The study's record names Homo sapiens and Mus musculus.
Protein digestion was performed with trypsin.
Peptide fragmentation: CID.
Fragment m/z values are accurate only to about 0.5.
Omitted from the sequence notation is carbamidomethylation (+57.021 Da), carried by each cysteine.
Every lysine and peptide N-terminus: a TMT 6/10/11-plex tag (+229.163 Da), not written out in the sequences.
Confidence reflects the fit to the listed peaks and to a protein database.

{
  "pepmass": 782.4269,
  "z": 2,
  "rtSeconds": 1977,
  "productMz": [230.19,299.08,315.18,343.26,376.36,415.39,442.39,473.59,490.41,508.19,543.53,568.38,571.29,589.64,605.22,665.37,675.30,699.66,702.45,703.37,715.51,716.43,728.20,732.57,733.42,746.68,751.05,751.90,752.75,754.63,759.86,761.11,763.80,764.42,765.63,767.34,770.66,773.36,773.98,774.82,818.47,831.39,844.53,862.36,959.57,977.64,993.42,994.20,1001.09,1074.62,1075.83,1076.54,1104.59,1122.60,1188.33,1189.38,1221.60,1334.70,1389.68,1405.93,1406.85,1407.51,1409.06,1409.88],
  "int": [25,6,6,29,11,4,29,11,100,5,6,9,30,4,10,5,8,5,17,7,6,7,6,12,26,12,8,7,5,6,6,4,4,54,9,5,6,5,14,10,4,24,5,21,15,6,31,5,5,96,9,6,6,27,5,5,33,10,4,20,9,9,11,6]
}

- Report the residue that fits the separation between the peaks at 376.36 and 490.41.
  For a gap of 114.05, the match is asparagine (N), with residue mass 114.04.

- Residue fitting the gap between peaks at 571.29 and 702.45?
  Spacing 131.16 -> methionine (M), residue mass 131.04.

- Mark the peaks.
  * 315.18 = a1
* 343.26 = b1
* 376.36 = y1
* 442.39 = b2
* 490.41 = y2
* 543.53 = a3
* 571.29 = b3
* 605.22 = y3
* 702.45 = b4
* 703.37 = b4 M+1
* 715.51 = y4-H2O
* 716.43 = y4-NH3
* 733.42 = y4
* 773.36 = parent-H2O²⁺
* 831.39 = b5
* 844.53 = y5-H2O
* 862.36 = y5
* 959.57 = b6
* 993.42 = y6
* 1074.62 = b7
* 1104.59 = y7-H2O
* 1122.60 = y7
* 1221.60 = y8

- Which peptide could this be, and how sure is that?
  IVEMEQDNK - firm, 99%